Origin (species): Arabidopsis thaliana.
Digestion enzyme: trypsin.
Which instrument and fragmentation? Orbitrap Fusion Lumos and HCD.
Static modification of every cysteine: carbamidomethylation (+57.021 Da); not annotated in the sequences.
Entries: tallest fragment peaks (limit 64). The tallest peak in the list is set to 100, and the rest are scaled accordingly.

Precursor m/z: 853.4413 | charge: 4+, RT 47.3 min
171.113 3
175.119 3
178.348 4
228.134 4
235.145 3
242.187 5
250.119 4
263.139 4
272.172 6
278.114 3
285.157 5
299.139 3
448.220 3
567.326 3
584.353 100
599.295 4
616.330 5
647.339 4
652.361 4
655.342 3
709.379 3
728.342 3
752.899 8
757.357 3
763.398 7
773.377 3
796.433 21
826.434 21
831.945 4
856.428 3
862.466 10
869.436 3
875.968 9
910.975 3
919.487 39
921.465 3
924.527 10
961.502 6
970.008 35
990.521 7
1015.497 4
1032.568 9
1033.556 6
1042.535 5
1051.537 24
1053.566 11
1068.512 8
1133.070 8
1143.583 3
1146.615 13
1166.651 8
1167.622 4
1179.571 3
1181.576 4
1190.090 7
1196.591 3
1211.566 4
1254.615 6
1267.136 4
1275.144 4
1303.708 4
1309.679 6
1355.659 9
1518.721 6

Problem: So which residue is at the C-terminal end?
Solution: R, that is, arginine.

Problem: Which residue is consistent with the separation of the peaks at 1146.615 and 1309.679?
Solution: A difference of 163.064 is observed; it matches tyrosine (Y), residue mass 163.063.

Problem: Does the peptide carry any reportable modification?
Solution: No modifications to list.

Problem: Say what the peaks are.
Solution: 175.12 y1 +R; 272.17 y2 +P; 584.35 y5 +PSK; 796.43 y7 +PD; 924.53 y8 +K; 1053.57 y9 +E; 1166.65 y10 +L; 1303.71 y11 +H; 652.36 y11²⁺; 709.38 y12²⁺ +N; 752.90 y13²⁺ +S; 826.43 y14²⁺ +F; 875.97 y15²⁺ +V; 970.01 y17²⁺ +TS; 1051.54 y18²⁺ +Y; 1133.07 y19²⁺ +Y; 1190.09 y20²⁺ +N; 1275.14 y22²⁺ +GL; 242.19 b2 +LK; 616.33 b6; 763.40 b7 +F; 862.47 b8 +V; 919.49 b9 +G; 1032.57 b10 +L; 1146.62 b11 +N; 1309.68 b12 +Y; 655.34 b12²⁺; 235.15 y4-H2O²⁺; 567.33 y5-NH3; 910.98 y16-NH3²⁺; 961.50 y17-NH3²⁺; 1042.54 y18-H2O²⁺; 1181.58 y20-NH3²⁺; 171.11 internal GL; 228.13 internal LN; 250.12 internal NY-CO; 278.11 internal NY; 285.16 internal GLN; 448.22 internal GLNY

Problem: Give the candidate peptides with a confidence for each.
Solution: {"LKASTDFVGLNYYTSVFSNHLEKPDPSKPR": "99%"}

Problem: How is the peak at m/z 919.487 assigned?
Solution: Assignment for m/z 919.487: b9, i.e. the first 9 residues (LKASTDFVG), charge 1+.